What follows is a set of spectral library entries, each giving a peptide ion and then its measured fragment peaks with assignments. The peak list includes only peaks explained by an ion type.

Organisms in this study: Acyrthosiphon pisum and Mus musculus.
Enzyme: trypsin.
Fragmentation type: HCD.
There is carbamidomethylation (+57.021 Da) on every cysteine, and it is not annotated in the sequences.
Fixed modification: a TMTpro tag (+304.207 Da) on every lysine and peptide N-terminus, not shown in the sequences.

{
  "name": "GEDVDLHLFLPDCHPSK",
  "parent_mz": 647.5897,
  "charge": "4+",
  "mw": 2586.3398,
  "peaks": {"110.071": [100, "immonium H"], "635.405": [59, "y(3)"], "820.401": [49, "b(5)"], "933.486": [42, "b(6)"], "535.776": [28, "b(7) 2+"], "572.791": [18, "y(7) 2+"], "592.318": [17, "b(8) 2+"], "665.852": [17, "b(9) 2+"], "538.352": [15, "y(2)"], "451.320": [15, "y(1)"], "606.306": [14, "b(3)"], "722.395": [9, "b(10) 2+"], "251.150": [8, "internal-LH"], "120.081": [8, "immonium F"], "702.867": [7, "y(9) 2+"], "298.097": [7, "internal-CH"], "318.206": [6, "y(3) 2+"], "759.408": [6, "y(10) 2+"], "1144.575": [6, "y(7)"], "482.182": [5, "internal-CHPS"], "629.333": [5, "y(8) 2+"], "466.751": [5, "y(5) 2+"], "305.215": [5, "tag ion"], "491.279": [5, "b(2)"], "223.155": [5, "internal-LH-CO"], "373.118": [5, "internal-PDC"], "510.177": [4, "internal-PDCH"], "828.436": [4, "b(12) 2+"], "1070.545": [3, "b(7)"], "705.373": [3, "b(4)"], "511.303": [3, "internal-LHLF"], "932.487": [3, "y(5)"], "233.165": [3, "internal-LF-CO"], "261.160": [3, "internal-LF"], "905.490": [3, "a(6)"], "213.087": [3, "internal-PD"], "270.102": [3, "internal-CH-CO"]}
}
Certainty: strong, 90%

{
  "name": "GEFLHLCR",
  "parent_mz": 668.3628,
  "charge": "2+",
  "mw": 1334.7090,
  "peaks": {"110.071": [100, "immonium H"], "751.431": [65, "b(4)"], "175.119": [55, "y(1)"], "845.446": [37, "y(6)"], "638.347": [36, "b(3)"], "444.749": [23, "b(5) 2+"], "120.081": [22, "immonium F"], "888.490": [19, "b(5)"], "568.266": [19, "y(4)-NH3"], "112.087": [17, "immonium R-NH3"], "305.215": [15, "tag ion"], "659.851": [14, "precursor-NH3 2+"], "585.293": [14, "y(4)"], "157.108": [14, "y(1)-H2O"], "448.234": [12, "y(3)"], "491.279": [11, "b(2)"], "158.092": [10, "y(1)-NH3"], "335.150": [10, "y(2)"], "698.376": [9, "y(5)"]}
}
Certainty: very strong, 99%

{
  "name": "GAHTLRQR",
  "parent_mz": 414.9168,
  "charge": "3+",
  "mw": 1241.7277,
  "peaks": {"110.071": [100, "immonium H"], "175.119": [47, "y(1)"], "656.383": [44, "y(5)-NH3"], "433.273": [39, "b(2)"], "555.336": [27, "y(4)-NH3"], "793.442": [20, "y(6)-NH3"], "112.087": [18, "immonium R-NH3"], "409.241": [15, "precursor-NH3 3+"], "285.670": [14, "b(3) 2+"], "303.177": [12, "y(2)"], "405.278": [11, "a(2)"], "397.225": [11, "y(6)-NH3 2+"], "442.252": [10, "y(3)-NH3"], "408.912": [9, "precursor-H2O 3+"], "327.189": [9, "b(4)-H2O 2+"], "673.411": [8, "y(5)"], "362.236": [8, "b(1)"], "441.256": [7, "y(7) 2+"], "158.092": [7, "y(1)-NH3"], "405.738": [7, "y(6) 2+"], "864.477": [6, "y(7)-NH3"], "336.194": [6, "b(4) 2+"], "157.108": [5, "y(1)-H2O"], "470.785": [5, "b(6) 2+"]}
}
Certainty: very strong, 99%

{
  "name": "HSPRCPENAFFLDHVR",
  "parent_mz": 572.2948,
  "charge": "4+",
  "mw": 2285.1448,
  "peaks": {"120.081": [100, "immonium F"], "641.818": [56, "b(8) 2+"], "677.337": [35, "b(9) 2+"], "786.426": [30, "y(6)"], "411.247": [27, "y(3)"], "639.358": [27, "y(5)"], "526.274": [22, "y(4)"], "584.797": [19, "b(7) 2+"], "110.071": [18, "immonium H"], "750.871": [15, "b(10) 2+"], "175.119": [14, "y(1)"], "933.495": [8, "y(7)"], "428.214": [8, "b(8) 3+"], "442.273": [5, "b(1)"], "390.200": [5, "b(7) 3+"], "305.215": [4, "tag ion"], "633.306": [4, "b(8)-NH3 2+"], "274.188": [4, "y(2)"], "394.220": [4, "y(3)-NH3"], "529.306": [4, "b(2)"], "221.640": [4, "b(1) 2+"], "253.093": [4, "internal-DH"], "206.127": [4, "y(3) 2+"], "471.749": [4, "b(5) 2+"], "668.825": [3, "b(9)-NH3 2+"], "509.246": [3, "y(4)-NH3"], "393.717": [3, "y(6) 2+"], "265.156": [3, "b(2) 2+"], "769.402": [3, "y(6)-NH3"], "366.178": [2, "internal-LDH"], "320.183": [2, "y(5) 2+"], "451.893": [2, "b(9) 3+"], "824.405": [2, "b(11) 2+"], "237.135": [2, "internal-HV"], "754.330": [2, "internal-PRCPEN"], "158.092": [2, "y(1)-NH3"]}
}
Certainty: very strong, 99%